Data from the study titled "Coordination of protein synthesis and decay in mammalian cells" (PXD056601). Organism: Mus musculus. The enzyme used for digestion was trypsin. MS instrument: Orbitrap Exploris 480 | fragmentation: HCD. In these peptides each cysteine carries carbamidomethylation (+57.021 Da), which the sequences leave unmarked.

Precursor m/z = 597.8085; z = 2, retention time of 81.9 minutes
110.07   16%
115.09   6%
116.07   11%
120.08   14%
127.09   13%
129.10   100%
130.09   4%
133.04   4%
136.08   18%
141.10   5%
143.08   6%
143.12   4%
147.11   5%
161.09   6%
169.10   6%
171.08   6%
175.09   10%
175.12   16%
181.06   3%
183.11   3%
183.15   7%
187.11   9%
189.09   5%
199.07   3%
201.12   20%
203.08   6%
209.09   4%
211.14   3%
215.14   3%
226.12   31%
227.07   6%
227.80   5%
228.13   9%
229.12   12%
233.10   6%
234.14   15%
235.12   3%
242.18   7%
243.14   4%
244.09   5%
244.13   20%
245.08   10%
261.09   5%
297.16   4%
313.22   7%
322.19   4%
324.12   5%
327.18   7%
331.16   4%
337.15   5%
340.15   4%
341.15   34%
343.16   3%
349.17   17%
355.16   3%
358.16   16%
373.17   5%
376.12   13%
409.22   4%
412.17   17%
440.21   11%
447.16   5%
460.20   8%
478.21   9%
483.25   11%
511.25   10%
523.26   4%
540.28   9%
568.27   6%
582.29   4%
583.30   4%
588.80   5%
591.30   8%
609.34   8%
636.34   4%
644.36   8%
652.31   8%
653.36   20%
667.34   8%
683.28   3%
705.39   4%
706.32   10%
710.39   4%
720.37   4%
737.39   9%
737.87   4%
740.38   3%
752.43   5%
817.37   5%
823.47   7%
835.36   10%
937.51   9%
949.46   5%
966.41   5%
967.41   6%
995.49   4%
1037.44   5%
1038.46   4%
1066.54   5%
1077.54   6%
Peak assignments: 175.12 -> y1 +R; 409.22 -> y3 +FS; 609.34 -> y5 +TV; 737.39 -> y6 +Q; 937.51 -> y8 +SL; 1066.54 -> y9 +E; 720.37 -> y6-NH3; 440.21 -> b4-H2O; 568.27 -> b5-H2O; 588.80 -> precursor-H2O++; 120.08 -> imm(F)
Best match: QESLQTVFSR (good)
Elemental formula: C51H83N15O18 | Calculated monoisotopic mass: 1193.6041 Da | Error: -1.3 ppm | Matched intensity: 10% | Bonds covered: 6 of 9 | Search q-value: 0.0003 | Source protein: Microtubule-actin cross-linking factor 1, isoforms 1/2/3/4 (Macf1, Q9QXZ0) | Protein positions: 4419-4428 | Residues the ladder does not order: S3-L4, T6-V7, F8-S9
Another precursor seems to contribute: IKAPQDVAMEDLEDKS (3+), giving 234.14 -> y2; 242.18 -> b2; 313.22 -> b3; 349.17 -> y3; 478.21 -> y4; 591.30 -> y5; 706.32 -> y6; 823.47 -> b8; 835.36 -> y7; 1037.44 -> y9